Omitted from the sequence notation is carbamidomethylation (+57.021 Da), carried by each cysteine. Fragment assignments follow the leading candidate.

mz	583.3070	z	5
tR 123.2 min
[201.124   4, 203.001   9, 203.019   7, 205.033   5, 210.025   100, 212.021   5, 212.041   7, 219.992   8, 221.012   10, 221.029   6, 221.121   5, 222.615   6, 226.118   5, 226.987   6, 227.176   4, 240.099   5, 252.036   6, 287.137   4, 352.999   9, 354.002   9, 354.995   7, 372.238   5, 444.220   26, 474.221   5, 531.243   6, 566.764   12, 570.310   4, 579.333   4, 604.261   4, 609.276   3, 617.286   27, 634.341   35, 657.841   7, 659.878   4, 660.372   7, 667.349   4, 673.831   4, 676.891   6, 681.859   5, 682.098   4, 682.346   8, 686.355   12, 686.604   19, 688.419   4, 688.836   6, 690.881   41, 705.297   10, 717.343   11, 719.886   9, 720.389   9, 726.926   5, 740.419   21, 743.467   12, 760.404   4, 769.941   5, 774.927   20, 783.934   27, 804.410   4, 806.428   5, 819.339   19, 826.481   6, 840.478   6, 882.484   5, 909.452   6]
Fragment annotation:
| m/z | ion |
|---|---|
| 444.220 | y4 |
| 222.615 | y4^2 |
| 604.261 | y5 +C |
| 705.297 | y6 +T |
| 819.339 | y7 +N |
| 474.221 | y8^2 +K |
| 531.243 | y9^2 +N |
| 566.764 | y10^2 +A |
| 617.286 | y11^2 +T |
| 673.831 | y12^2 +I |
| 717.343 | y13^2 +S |
| 634.341 | b12^2 |
| 690.881 | b13^2 +L |
| 740.419 | b14^2 +V |
| 783.934 | b15^2 +S |
| 840.478 | b16^2 +I |
| 909.452 | b9-17 |
| 774.927 | b15-18^2 |
| 882.484 | b17-17^2 |
| 201.124 | int. SI |
| 287.137 | int. TAN |
Interpretation: GLDGARAERVLELVSITANKNTCPGDR - very high, 99%
Mods: only the fixed ones
Molecular formula: C120H206N40O42S
Theoretical neutral mass: 2911.4934 Da
Precursor error: +1.8 ppm
Residues the ladder does not order: G1-E12, P24-R27

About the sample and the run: Species listed for the study: Homo sapiens and Mus musculus. Protease for the digest: trypsin. What were the spectra measured on? Q Exactive.